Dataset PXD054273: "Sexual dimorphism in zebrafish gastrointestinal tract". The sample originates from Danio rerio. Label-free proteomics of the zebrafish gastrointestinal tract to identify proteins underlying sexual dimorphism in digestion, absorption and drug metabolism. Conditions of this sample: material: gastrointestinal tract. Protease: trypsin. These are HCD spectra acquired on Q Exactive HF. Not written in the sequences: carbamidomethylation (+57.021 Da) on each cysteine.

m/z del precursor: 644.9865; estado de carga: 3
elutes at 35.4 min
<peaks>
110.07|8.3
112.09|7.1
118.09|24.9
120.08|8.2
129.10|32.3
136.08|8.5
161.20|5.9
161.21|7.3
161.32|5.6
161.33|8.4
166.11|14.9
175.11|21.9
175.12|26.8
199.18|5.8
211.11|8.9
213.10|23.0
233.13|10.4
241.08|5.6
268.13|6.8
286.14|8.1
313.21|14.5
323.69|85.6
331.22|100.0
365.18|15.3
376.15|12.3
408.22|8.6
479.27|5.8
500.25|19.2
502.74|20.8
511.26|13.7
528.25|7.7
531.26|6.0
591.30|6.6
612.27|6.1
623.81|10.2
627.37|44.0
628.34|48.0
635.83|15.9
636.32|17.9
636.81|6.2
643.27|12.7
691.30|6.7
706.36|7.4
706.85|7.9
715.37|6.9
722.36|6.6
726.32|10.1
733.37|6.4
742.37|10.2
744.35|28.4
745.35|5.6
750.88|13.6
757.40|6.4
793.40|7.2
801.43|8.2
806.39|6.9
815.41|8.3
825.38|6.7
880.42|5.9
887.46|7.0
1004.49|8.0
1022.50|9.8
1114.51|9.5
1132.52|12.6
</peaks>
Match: ETPFHKPANPPVNAEEGV, probability 0.90
Mass error: -0.0 ppm | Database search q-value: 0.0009 | Source protein: Synaptophysin-like 2a (sypl2a, F1Q7F9) | Taxon: Danio rerio | Cleavage: one end was not made by the enzyme | Order not shown by the fragments: E1-H5, K6-N9, P10-N13
Fragment ions:
m/z 118.09: y_1
m/z 175.11: y_2
m/z 612.27: b_5
m/z 1022.50: b_9
m/z 715.37: b_13^2
m/z 750.88: b_14^2
m/z 815.41: b_15^2
m/z 286.14: y_3-18
m/z 722.36: b_6-18
m/z 1004.49: b_9-18
m/z 502.74: b_9-18^2
m/z 706.36: b_13-18^2
m/z 706.85: b_13-17^2
m/z 742.37: b_14-17^2
m/z 806.39: b_15-18^2
m/z 110.07: immonium H
m/z 120.08: immonium F